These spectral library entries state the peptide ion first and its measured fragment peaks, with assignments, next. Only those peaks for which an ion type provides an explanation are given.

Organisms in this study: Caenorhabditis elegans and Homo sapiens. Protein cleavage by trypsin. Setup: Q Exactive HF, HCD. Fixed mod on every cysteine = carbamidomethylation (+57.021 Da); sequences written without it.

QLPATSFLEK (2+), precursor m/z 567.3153
892.481 (58) y8
795.427 (20) y7
724.391 (25) y6
623.340 (9) y5
617.327 (7) internal-PATSFL
536.310 (8) y4
504.243 (10) internal-PATSF
446.743 (23) y8++
437.736 (11) y8-H2O++
389.239 (10) y3
357.178 (8) internal-PATS
348.190 (3) internal-SFL
336.157 (4) internal-TSF
322.178 (3) b3-NH3
276.156 (8) y2
270.144 (11) internal-PAT
258.143 (5) y2-H2O
252.134 (7) internal-PAT-H2O
243.133 (4) internal-LE
242.151 (18) b2
225.124 (8) b2-NH3
224.139 (22) b2-H2O
215.138 (5) internal-LE-CO
214.155 (100) a2
173.092 (4) internal-AT
169.098 (16) internal-PA
147.113 (17) y1
141.102 (20) internal-PA-CO
130.087 (10) y1-NH3
129.103 (14) y1-H2O
120.081 (11) immonium F
102.056 (4) immonium E
101.071 (5) a1
86.097 (30) immonium L/I
84.082 (6) immonium K-NH3
84.045 (10) immonium E-H2O
Probability: 99%

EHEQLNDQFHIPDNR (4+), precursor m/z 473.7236
751.379 (16) y6
614.332 (27) y5
528.219 (8) internal-DQFH
524.206 (31) b4
506.195 (19) b4-H2O
501.242 (76) y4
449.724 (8) y7++
404.187 (10) y3
398.215 (10) internal-FHI
396.153 (34) b3
395.166 (19) internal-HEQ
378.138 (19) b3-H2O
376.193 (12) y6++
289.162 (100) y2
272.133 (18) y2-NH3
267.107 (32) b2
249.096 (34) b2-H2O
175.119 (34) y1
Probability: 99%

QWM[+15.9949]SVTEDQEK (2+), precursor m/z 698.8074
935.430 (61) y8
749.335 (85) b6
689.802 (49) parent-H2O++
648.294 (32) b5
519.237 (24) y4
445.153 (36) b3-NH3
386.207 (23) y3-H2O
375.169 (18) y6++
298.116 (18) b2-NH3
297.135 (19) b2-H2O
287.150 (39) a2
276.157 (28) y2
258.145 (51) y2-H2O
147.113 (93) y1
130.087 (40) y1-NH3
129.102 (100) y1-H2O
104.053 (23) immonium M
102.055 (34) immonium E
101.071 (26) a1
Probability: 99%

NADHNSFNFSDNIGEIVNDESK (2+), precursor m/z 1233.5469
2028.917 (11) y18
1914.878 (14) y17
1874.844 (10) b17
1827.855 (11) y16
1775.769 (17) b16
1758.754 (9) b16-NH3
1680.771 (18) y15
1662.680 (22) b15
1645.665 (15) b15-NH3
1566.737 (14) y14
1476.617 (27) b13
1459.589 (11) b13-NH3
1448.623 (8) a13
1419.659 (27) y13
1363.536 (22) b12
1346.509 (11) b12-NH3
1332.632 (12) y12
1249.487 (20) b11
1225.038 (25) parent-NH3++
1217.600 (25) y11
1103.561 (14) y10
1083.494 (12) y19++
1047.427 (25) b9
1030.404 (11) b9-NH3
1019.438 (9) a9
990.476 (70) y9
933.455 (12) y8
900.361 (28) b8
883.334 (10) b8-NH3
804.413 (38) y7
786.315 (23) b7
769.295 (10) b7-NH3
768.305 (16) b7-H2O
758.320 (10) b14-H2O++
691.327 (74) y6
639.249 (31) b6
622.224 (10) b6-NH3
621.239 (9) b6-H2O
592.258 (100) y5
575.233 (17) y5-NH3
552.217 (51) b5
535.190 (12) b5-NH3
524.221 (11) a5
478.215 (42) y4
438.173 (43) b4
421.147 (9) b4-NH3
410.178 (23) a4
363.188 (27) y3
359.119 (10) internal-NDE
345.177 (33) y3-H2O
300.156 (13) internal-IGE
253.092 (10) internal-DH
252.109 (14) internal-HN
234.145 (50) y2
230.077 (13) internal-DN
225.099 (7) internal-DH-CO
216.134 (9) y2-H2O
Probability: 99%

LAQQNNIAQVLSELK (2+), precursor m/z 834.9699
1228.690 (23) y11
887.526 (71) y8
688.431 (23) y6
589.361 (30) y5
476.274 (52) y4
313.188 (45) b3
260.197 (41) y2
185.129 (46) b2
157.134 (40) a2
147.113 (100) y1
130.087 (49) y1-NH3
129.102 (87) y1-H2O
Probability: 99%